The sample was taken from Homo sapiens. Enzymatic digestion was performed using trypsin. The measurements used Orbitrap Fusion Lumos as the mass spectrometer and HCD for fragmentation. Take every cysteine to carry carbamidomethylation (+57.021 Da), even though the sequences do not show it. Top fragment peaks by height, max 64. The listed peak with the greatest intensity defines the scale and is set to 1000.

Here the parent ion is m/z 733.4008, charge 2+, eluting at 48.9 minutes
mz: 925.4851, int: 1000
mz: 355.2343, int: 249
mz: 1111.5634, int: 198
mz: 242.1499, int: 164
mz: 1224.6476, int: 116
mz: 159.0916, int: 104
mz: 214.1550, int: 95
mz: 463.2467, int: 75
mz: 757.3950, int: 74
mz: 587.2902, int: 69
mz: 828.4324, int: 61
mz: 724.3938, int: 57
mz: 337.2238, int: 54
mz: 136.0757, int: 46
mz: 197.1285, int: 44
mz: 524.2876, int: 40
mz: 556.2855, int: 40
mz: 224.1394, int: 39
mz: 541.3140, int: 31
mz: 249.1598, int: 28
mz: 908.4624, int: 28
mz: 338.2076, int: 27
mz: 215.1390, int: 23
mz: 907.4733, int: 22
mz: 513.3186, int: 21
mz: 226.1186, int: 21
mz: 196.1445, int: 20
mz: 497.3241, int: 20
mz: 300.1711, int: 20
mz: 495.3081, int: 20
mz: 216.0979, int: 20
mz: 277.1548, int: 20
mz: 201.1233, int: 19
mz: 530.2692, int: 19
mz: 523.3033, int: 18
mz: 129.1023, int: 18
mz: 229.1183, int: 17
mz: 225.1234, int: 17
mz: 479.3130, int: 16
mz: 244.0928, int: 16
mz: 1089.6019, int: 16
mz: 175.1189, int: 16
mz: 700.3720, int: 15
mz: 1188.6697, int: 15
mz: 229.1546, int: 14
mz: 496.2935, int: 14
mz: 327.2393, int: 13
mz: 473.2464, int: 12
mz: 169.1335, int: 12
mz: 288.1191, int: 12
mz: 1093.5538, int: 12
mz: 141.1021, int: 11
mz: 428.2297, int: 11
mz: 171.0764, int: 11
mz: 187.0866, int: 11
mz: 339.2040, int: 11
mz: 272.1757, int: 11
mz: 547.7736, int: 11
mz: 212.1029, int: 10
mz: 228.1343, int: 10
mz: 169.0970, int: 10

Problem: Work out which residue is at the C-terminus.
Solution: That is arginine (R).

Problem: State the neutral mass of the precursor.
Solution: In daltons, 1464.787, from (m/z − 1.00728) × 2.

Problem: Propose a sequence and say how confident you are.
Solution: QLLWPAGLGGPGGSR
Match confidence: secure

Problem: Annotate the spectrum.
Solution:
- y(1), 175.1189
- y(5), 473.2464
- y(6), 530.2692
- y(7), 587.2902
- y(8), 700.3720
- y(9), 757.3950
- y(10), 828.4324
- y(11), 925.4851
- y(11)++, 463.2467
- y(12), 1111.5634
- y(12)++, 556.2855
- y(13), 1224.6476
- b(2), 242.1499
- b(3), 355.2343
- b(4), 541.3140
- y(11)-H2O, 907.4733
- y(11)-NH3, 908.4624
- y(12)-H2O, 1093.5538
- y(12)-NH3++, 547.7736
- b(2)-H2O, 224.1394
- b(2)-NH3, 225.1234
- b(3)-H2O, 337.2238
- b(3)-NH3, 338.2076
- b(4)-H2O, 523.3033
- b(4)-NH3, 524.2876
- a(2), 214.1550
- a(3), 327.2393
- a(4), 513.3186
- prec-H2O++, 724.3938
- int. PA-CO, 141.1021
- int. PA, 169.0970
- int. GGP, 212.1029
- int. PAG, 226.1186
- int. GLG, 228.1343
- int. LW-CO, 272.1757
- int. LW, 300.1711
- int. PAGL, 339.2040
- imm(W), 159.0916